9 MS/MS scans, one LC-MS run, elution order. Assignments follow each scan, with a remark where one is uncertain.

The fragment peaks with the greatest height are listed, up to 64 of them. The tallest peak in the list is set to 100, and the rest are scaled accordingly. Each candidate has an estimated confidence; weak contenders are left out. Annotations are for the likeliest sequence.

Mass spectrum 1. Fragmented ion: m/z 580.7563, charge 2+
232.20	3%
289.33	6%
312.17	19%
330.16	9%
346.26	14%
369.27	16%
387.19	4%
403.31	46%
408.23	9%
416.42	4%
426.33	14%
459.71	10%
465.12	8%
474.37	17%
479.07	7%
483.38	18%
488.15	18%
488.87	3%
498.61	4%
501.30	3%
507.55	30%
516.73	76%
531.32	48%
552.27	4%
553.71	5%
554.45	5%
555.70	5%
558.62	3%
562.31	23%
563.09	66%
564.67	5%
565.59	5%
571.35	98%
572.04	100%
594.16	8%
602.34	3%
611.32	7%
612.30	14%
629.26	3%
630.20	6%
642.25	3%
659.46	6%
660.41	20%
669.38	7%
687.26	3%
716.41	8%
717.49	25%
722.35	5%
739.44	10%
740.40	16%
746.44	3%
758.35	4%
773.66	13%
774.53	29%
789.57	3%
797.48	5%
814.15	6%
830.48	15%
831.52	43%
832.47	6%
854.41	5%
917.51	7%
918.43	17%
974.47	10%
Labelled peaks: {"232.20": "y2+", "289.33": "y3+", "312.17": "b5-H2O+", "330.16": "b5+", "346.26": "y4+", "369.27": "b6-H2O+", "387.19": "b6+", "403.31": "y5+", "426.33": "b7-H2O+", "459.71": "y12++", "474.37": "y6+", "483.38": "b8-H2O+", "501.30": "b8+", "516.73": "y14++", "531.32": "y7+", "572.04": "prec-H2O++", "602.34": "a9+", "612.30": "b9-H2O+", "630.20": "b9+", "660.41": "y8+", "669.38": "b10-H2O+", "687.26": "b10+", "717.49": "y9+", "740.40": "b11-H2O+", "758.35": "b11+", "774.53": "y10+", "797.48": "b12-H2O+", "831.52": "y11+", "832.47": "y11+ isotope", "854.41": "b13-H2O+", "918.43": "y12+"}
Sequence: GAGGSGGGQ(+0.98)GAGGGGR [very high]
Mass error: +1.2 ppm
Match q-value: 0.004
Measured neutral mass: 1159.498 Da

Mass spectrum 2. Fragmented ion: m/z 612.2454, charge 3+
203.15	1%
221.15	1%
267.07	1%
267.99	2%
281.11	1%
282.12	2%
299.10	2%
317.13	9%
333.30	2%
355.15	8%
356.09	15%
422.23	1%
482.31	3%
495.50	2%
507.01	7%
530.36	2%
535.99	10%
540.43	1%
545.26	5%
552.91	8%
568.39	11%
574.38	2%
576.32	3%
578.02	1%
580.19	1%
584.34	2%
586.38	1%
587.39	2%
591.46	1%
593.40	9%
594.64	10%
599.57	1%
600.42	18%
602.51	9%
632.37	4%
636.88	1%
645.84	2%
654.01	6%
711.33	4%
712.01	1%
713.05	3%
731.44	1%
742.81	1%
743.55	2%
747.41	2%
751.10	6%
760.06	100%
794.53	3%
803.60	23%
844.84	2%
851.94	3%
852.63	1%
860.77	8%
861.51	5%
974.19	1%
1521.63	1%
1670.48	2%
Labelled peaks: {"299.10": "b4-H2O+", "317.13": "b4+", "535.99": "b12-H2O++ or y16+++", "545.26": "y5+", "552.91": "y11++", "568.39": "y17-H2O+++", "574.38": "y17+++", "593.40": "b13-H2O++ or y18+++", "602.51": "b13++", "632.37": "y6+", "654.01": "y13++", "711.33": "y14++", "751.10": "y15-H2O++", "760.06": "y15++", "794.53": "y16-H2O++", "803.60": "y16++", "844.84": "b18++", "851.94": "y17-H2O++", "860.77": "y17++", "861.51": "y9+"}
Sequence: GGDSPDSDDKGGDSPDADK [very high]
Mass error: +0.4 ppm
Measured neutral mass: 1833.714 Da

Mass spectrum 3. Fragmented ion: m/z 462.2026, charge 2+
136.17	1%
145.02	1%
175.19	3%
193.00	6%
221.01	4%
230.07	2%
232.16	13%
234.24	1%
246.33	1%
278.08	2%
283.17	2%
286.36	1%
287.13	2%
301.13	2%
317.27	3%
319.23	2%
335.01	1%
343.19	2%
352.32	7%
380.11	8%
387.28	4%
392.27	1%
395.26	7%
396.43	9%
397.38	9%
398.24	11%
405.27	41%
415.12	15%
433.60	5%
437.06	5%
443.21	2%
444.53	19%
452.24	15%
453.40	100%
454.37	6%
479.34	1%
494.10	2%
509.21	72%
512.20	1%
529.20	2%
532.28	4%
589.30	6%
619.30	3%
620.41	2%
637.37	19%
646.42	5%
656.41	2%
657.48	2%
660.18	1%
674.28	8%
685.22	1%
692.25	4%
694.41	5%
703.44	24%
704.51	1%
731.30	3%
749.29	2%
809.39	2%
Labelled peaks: {"175.19": "y1+", "230.07": "b3+", "232.16": "y2+", "287.13": "b4+", "395.26": "y3+", "398.24": "b5-NH3+", "405.27": "y8++", "415.12": "b5+", "452.24": "y4+", "453.40": "prec-H2O++", "509.21": "y5+", "529.20": "b7+", "619.30": "y6-H2O+", "637.37": "y6+", "674.28": "b8-H2O+", "692.25": "b8+", "694.41": "y7+", "731.30": "b9-H2O+", "749.29": "b9+", "809.39": "y8+"}
Sequence: GGN(+0.98)GQGGYGR [very high]
Mass error: +1.4 ppm
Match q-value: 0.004
Measured neutral mass: 922.391 Da

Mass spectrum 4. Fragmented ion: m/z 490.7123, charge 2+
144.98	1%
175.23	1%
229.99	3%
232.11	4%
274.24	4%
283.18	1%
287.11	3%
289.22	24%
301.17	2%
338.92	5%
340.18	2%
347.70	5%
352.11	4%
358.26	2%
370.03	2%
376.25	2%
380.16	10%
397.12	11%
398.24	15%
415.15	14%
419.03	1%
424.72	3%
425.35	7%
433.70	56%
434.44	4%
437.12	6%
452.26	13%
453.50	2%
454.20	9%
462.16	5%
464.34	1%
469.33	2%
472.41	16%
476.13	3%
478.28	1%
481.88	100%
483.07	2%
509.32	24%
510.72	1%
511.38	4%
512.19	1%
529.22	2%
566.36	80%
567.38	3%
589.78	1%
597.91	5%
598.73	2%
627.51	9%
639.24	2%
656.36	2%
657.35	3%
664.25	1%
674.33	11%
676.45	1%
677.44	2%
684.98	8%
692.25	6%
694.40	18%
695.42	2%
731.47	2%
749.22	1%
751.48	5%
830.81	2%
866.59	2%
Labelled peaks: {"175.23": "y1+", "232.11": "y2+", "287.11": "b4+", "289.22": "y3+", "347.70": "y7++", "376.25": "y8++", "397.12": "b5-H2O+", "398.24": "b5-NH3+", "415.15": "b5+", "433.70": "y9++", "452.26": "y4+", "454.20": "b6-H2O+", "472.41": "b6+", "481.88": "prec-H2O++", "509.32": "y5+", "511.38": "b7-H2O+", "529.22": "b7+", "566.36": "y6+", "567.38": "y6+ isotope", "674.33": "b8-H2O+", "677.44": "y7-NH3+", "692.25": "b8+", "694.40": "y7+", "695.42": "y7+ isotope", "731.47": "b9-H2O+", "751.48": "y8+"}
Sequence: GGN(+0.98)GQGGYGGR [very high]
Mass error: -0.7 ppm
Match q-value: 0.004
Measured neutral mass: 979.410 Da

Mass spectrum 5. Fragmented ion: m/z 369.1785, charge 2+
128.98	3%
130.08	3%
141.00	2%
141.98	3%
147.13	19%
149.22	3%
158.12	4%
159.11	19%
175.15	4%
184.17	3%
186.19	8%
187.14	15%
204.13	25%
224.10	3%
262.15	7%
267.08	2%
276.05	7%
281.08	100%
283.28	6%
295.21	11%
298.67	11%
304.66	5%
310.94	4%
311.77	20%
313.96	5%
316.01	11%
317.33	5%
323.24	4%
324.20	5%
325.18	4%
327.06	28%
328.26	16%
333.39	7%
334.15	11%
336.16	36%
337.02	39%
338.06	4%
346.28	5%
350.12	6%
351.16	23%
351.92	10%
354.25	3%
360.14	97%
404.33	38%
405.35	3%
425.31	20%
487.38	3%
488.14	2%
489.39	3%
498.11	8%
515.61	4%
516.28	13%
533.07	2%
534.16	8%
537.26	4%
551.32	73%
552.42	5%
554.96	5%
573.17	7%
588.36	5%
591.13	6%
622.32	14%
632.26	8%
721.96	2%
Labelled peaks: {"147.13": "y1+", "159.11": "a2+", "186.19": "y2-H2O+", "187.14": "b2+", "204.13": "y2+", "311.77": "y6++", "317.33": "y3+", "334.15": "b3+", "360.14": "prec-H2O++", "404.33": "y4+", "405.35": "y4+ isotope", "516.28": "b5-H2O+", "534.16": "b5+", "551.32": "y5+", "552.42": "y5+ isotope", "573.17": "b6-H2O+", "622.32": "y6+"}
Sequence: N(+0.98)AM(+15.99)SLGK [very high]
Mass error: -0.1 ppm
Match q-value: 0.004
Measured neutral mass: 736.342 Da

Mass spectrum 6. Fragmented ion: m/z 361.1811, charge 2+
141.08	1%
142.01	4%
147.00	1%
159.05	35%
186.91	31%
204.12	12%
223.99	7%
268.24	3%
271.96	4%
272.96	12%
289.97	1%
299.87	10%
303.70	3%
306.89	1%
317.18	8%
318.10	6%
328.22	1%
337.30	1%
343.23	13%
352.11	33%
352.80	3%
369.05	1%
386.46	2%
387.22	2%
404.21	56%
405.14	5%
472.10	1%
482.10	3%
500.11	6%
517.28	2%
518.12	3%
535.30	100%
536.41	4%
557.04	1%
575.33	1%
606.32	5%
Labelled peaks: {"159.05": "a2+", "186.91": "b2+", "204.12": "y2+", "268.24": "y5++", "303.70": "y6++", "317.18": "y3+", "318.10": "b3+", "352.11": "prec-H2O++", "404.21": "y4+", "405.14": "b4+", "500.11": "b5-H2O+", "518.12": "b5+", "535.30": "y5+", "536.41": "y5+ isotope", "606.32": "y6+"}
Sequence: N(+0.98)AMSLGK [very high]
Mass error: +0.0 ppm
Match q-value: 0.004
Measured neutral mass: 720.348 Da

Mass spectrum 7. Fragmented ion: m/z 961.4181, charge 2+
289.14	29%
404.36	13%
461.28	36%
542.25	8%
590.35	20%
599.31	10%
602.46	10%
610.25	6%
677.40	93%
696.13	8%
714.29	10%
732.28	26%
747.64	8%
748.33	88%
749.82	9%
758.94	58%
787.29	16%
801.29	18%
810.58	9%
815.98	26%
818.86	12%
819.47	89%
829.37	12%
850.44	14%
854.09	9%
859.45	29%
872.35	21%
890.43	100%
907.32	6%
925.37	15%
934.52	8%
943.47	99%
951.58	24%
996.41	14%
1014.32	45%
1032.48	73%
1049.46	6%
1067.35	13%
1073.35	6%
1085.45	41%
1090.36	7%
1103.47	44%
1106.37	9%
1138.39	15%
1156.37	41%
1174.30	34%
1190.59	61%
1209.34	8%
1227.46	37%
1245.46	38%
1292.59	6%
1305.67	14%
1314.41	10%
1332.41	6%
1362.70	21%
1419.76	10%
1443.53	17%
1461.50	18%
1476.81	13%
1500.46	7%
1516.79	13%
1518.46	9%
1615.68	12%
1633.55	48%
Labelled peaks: {"289.14": "y3+", "404.36": "y4+", "461.28": "y5+", "542.25": "b7-H2O+", "590.35": "y6+", "599.31": "b8-H2O+", "677.40": "y7+", "714.29": "b9-H2O+", "732.28": "b9+", "748.33": "y8+", "749.82": "y18-H2O++", "758.94": "y18++", "787.29": "y19++", "801.29": "b10-H2O+ or y9-H2O+", "815.98": "y20++", "819.47": "y9+ or b10+", "850.44": "y21-H2O++", "859.45": "y21++", "872.35": "b11-H2O+ or y10-H2O+", "890.43": "y10+ or b11+", "943.47": "b12-H2O+", "1032.48": "y12+", "1103.47": "y13+ or b14+", "1174.30": "b15+", "1190.59": "y14+", "1245.46": "b16+", "1305.67": "y15+", "1332.41": "b17+", "1362.70": "y16+", "1419.76": "y17+", "1443.53": "b18-H2O+", "1461.50": "b18+", "1500.46": "b19-H2O+", "1516.79": "y18+", "1518.46": "b19+", "1615.68": "b20-H2O+", "1633.55": "b20+"}
Sequence: FGSGGPGGDSAAAAAASEGN(+0.98)GGR [high]
Mass error: +1.0 ppm
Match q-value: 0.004
Measured neutral mass: 1920.822 Da

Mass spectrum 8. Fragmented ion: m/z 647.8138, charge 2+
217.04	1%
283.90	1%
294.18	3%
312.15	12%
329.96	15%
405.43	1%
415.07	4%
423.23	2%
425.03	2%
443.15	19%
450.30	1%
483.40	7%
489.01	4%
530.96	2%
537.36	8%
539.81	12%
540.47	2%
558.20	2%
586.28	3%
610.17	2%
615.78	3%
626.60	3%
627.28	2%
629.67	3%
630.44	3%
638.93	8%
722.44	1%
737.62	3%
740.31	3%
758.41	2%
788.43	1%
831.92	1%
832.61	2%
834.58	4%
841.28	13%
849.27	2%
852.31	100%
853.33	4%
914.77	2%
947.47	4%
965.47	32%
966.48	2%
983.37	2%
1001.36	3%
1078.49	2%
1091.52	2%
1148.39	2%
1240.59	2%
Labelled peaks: {"294.18": "y2+", "312.15": "b3-H2O+", "329.96": "b3+", "415.07": "a4+", "443.15": "b4+", "483.40": "y8++", "530.96": "y9-H2O++", "537.36": "y4+", "539.81": "y9++", "638.93": "prec-H2O++", "740.31": "b7-H2O+", "758.41": "b7+", "852.31": "y7+", "853.33": "y7+ isotope", "947.47": "y8-H2O+", "965.47": "y8+", "966.48": "y8+ isotope", "1001.36": "b9+"}
Sequence: DTLIN(+0.98)SINEM(+15.99)K [very high]
Mass error: +0.6 ppm
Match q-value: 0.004
Measured neutral mass: 1293.613 Da

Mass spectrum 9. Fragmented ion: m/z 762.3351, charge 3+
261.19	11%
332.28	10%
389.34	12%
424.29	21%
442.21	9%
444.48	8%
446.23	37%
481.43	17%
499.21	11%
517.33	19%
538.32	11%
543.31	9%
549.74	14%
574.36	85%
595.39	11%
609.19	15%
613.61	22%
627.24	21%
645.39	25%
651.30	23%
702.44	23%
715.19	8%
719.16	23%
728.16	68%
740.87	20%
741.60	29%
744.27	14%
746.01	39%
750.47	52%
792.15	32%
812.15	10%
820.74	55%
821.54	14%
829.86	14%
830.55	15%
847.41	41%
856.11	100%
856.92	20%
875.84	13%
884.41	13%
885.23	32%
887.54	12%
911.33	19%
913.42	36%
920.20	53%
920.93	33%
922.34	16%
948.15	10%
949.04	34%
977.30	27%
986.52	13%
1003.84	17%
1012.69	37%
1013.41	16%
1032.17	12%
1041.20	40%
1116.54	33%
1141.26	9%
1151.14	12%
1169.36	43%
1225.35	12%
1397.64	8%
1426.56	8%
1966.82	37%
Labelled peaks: {"261.19": "y2+", "424.29": "y8++", "446.23": "y4+", "574.36": "y5+", "609.19": "b12-H2O++", "645.39": "y12-H2O++", "719.16": "b14++", "847.41": "y8+", "856.11": "b17++ or y16++", "911.33": "b18-NH3++ or b18-H2O++", "920.20": "b18++", "977.30": "b10+", "1003.84": "b20-NH3++ or b20-H2O++", "1012.69": "b20++", "1966.82": "b19+"}
Sequence: SSLTPSDSDSEESDGTDKKGNK as its M+1 isotope [low]; SSLTPSDSDSEESDGTDKKGN(+0.98)K [very low]
Measured neutral mass: 2283.983 Da (M+1 peak)

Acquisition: Sample species: Trichonephila clavipes. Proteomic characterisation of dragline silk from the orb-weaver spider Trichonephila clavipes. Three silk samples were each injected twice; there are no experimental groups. Conditions of this sample: material: dragline silk. Digestion protease: trypsin. Note that the instrument was LTQ Orbitrap. Fragments were measured at unit resolution, so match them within 0.5 m/z.